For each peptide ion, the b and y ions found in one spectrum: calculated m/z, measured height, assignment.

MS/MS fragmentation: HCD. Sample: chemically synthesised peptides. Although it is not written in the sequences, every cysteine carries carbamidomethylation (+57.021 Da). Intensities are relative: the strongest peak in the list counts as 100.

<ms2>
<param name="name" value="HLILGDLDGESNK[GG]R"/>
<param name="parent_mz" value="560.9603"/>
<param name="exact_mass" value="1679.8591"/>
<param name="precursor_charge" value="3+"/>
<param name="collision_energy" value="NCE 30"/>
<moz>175.119 251.150 267.674 309.670 325.187 364.234 374.191 381.729 402.702 417.257 439.243 460.215 467.753 477.318 516.757 531.300 534.340 574.271 602.781 618.332 649.367 659.323 715.865 747.374 762.451 772.407 804.396 877.478 919.423 934.499 1032.507 1063.542 1204.555 1317.639</moz>
<height>11 35 1 7 2 24 5 3 15 8 2 8 2 23 4 19 11 1 4 77 100 5 4 20 18 1 48 13 36 13 2 3 3 2</height>
<label>"y1" "b2" "b5++" "y4++" "b6++" "b3" "y5++" "b7++" "y6++" "y2" "b8++" "y7++" "b9++" "b4" "y8++" "y3" "b5" "y9++" "y10++" "y4" "b6" "y11++" "y12++" "y5" "b7" "y13++" "y6" "b8" "y7" "b9" "y8" "b10" "y10" "y11"</label>
</ms2>

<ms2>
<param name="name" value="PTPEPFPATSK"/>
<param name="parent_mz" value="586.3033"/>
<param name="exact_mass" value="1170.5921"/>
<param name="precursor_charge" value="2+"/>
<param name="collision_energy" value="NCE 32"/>
<moz>147.113 199.108 234.145 335.193 374.205 425.203 487.253 503.282 537.777 650.351 747.404 876.446 973.499 1074.547</moz>
<height>1 52 2 3 15 1 21 46 5 6 100 8 46 3</height>
<label>"y1" "b2" "y2" "y3" "y7++" "b4" "y9++" "y5" "y10++" "y6" "y7" "y8" "y9" "y10"</label>
</ms2>

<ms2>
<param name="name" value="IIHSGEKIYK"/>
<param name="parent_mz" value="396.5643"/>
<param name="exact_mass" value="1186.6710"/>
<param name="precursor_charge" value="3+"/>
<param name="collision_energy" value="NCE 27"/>
<moz>147.113 227.175 276.181 310.176 364.234 369.213 412.729 423.260 481.259 537.801 551.355 637.330 737.419 765.425 824.451</moz>
<height>10 6 1 15 4 1 8 5 100 33 3 2 6 2 20</height>
<label>"y1" "b2" "y4++" "y2" "b3" "y6++" "y7++" "y3" "y8++" "y9++" "y4" "b6" "y6" "b7" "y7"</label>
</ms2>

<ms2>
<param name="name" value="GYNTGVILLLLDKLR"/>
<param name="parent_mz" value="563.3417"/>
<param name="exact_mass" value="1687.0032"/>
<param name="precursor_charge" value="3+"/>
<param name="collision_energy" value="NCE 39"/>
<moz>175.119 208.653 221.092 266.166 288.203 322.708 335.135 379.250 416.298 435.792 436.183 492.334 531.325 548.876 598.410 626.921 644.409 677.445 757.493 870.577 983.661 1096.745 1195.814 1252.835</moz>
<height>54 2 52 2 18 12 8 20 100 17 2 18 50 12 2 6 67 2 83 81 70 46 5 11</height>
<label>"y1" "y3++" "b2" "y4++" "y2" "y5++" "b3" "y6++" "y3" "y7++" "b4" "y8++" "y4" "y9++" "y10++" "y11++" "y5" "y12++" "y6" "y7" "y8" "y9" "y10" "y11"</label>
</ms2>

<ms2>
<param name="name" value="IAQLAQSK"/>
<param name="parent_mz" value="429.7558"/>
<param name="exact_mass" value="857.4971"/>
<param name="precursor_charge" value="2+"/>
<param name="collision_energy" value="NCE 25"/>
<moz>147.113 185.128 234.145 313.187 337.695 362.203 373.214 426.271 433.241 497.308 546.325 674.383 745.420</moz>
<height>11 57 15 32 19 9 8 4 42 1 65 100 92</height>
<label>"y1" "b2" "y2" "b3" "y6++" "y3" "y7++" "b4" "y4" "b5" "y5" "y6" "y7"</label>
</ms2>

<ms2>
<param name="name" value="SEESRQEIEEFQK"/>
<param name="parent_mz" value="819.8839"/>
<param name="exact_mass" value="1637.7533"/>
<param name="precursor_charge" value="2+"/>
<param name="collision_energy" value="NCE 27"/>
<moz>147.113 275.171 422.240 551.282 647.325 711.847 959.443 1088.485 1217.528 1364.596</moz>
<height>50 50 50 50 100 50 50 100 100 100</height>
<label>"y1" "y2" "y3" "y4" "y10++" "y11++" "b8" "b9" "b10" "b11"</label>
</ms2>

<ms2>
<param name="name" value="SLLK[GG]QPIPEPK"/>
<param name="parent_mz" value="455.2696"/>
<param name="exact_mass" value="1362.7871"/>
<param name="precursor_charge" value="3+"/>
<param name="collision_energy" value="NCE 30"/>
<moz>147.113 201.123 235.634 244.166 278.676 314.207 340.703 342.706 373.208 391.232 470.261 525.801 556.345 582.343 583.345 680.398 684.404 781.457 808.456</moz>
<height>5 30 4 100 2 5 3 3 2 2 95 2 4 5 4 27 15 4 2</height>
<label>"y1" "b2" "y4++" "y2" "b4++" "b3" "y6++" "b5++" "y3" "b6++" "y4" "y8++" "b4" "y9++" "y5" "y6" "b5" "b6" "y7"</label>
</ms2>